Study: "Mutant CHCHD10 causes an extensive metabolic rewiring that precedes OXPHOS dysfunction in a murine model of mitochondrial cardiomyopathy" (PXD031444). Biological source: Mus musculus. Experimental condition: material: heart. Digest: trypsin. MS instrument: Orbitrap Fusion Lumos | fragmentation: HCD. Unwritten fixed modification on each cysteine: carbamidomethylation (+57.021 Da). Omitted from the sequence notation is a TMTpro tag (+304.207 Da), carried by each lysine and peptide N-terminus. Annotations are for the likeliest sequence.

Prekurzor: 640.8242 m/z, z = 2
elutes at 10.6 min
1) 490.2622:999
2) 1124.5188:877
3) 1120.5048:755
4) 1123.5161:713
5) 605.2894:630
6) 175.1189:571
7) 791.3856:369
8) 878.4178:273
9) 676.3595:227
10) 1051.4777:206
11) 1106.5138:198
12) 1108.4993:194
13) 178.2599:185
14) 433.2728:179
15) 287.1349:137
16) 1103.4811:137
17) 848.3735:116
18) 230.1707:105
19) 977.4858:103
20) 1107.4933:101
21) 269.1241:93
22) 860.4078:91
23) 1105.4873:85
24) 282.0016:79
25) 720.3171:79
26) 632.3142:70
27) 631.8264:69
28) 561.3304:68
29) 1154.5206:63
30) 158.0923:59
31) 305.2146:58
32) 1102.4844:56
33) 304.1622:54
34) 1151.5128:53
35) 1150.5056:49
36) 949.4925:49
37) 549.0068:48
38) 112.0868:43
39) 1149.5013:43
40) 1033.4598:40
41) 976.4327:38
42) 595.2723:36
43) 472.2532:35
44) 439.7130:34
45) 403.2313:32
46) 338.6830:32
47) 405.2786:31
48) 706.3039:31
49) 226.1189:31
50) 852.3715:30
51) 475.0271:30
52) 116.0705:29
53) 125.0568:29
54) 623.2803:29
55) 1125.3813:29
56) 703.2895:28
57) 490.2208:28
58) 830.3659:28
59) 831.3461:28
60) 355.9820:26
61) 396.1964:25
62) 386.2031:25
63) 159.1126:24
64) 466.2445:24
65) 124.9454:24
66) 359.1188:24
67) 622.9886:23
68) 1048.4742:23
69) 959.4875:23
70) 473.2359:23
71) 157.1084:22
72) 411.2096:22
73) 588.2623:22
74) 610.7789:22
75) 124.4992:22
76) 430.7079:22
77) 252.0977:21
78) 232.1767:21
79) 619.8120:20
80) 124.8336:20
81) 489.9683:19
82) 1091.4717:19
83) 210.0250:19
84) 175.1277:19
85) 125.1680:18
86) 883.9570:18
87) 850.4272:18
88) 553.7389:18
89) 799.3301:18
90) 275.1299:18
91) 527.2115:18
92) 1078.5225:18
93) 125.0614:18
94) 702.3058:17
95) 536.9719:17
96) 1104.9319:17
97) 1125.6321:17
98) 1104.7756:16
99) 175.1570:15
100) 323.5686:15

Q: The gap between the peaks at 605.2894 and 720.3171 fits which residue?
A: The difference is 115.0277, which corresponds to aspartate (D), residue mass 115.0269.

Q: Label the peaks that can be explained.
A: {"490.2622": "y4", "605.2894": "y5", "175.1189": "y1", "791.3856": "b4", "878.4178": "b5", "676.3595": "b3", "433.2728": "b1", "287.1349": "y2-NH3", "848.3735": "y7", "977.4858": "b6", "860.4078": "b5-H2O", "720.3171": "y6", "632.3142": "p-NH3²⁺", "561.3304": "b2", "158.0923": "y1-NH3", "305.2146": "intact tag", "304.1622": "y2", "949.4925": "a6", "112.0868": "imm. R-NH3", "472.2532": "y4-H2O", "403.2313": "y3", "405.2786": "a1", "703.2895": "y6-NH3", "830.3659": "y7-H2O", "831.3461": "y7-NH3", "386.2031": "y3-NH3", "359.1188": "int(QDD)", "473.2359": "y4-NH3", "157.1084": "y1-H2O", "588.2623": "y5-NH3", "850.4272": "a5", "702.3058": "y6-H2O"}

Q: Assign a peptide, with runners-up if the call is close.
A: QQDDSVER
Reliability: 0.99

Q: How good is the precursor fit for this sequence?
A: We calculate m/z 640.8237, so the error is +0.7 ppm.

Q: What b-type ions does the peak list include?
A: b1, b2, b3, b4, b5 and b6.

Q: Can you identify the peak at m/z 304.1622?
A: The annotation at m/z 304.1622 is y2, which stands for the last 2 residues (ER), charge 1+.

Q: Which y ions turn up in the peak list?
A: y1, y2, y3, y4, y5, y6 and y7.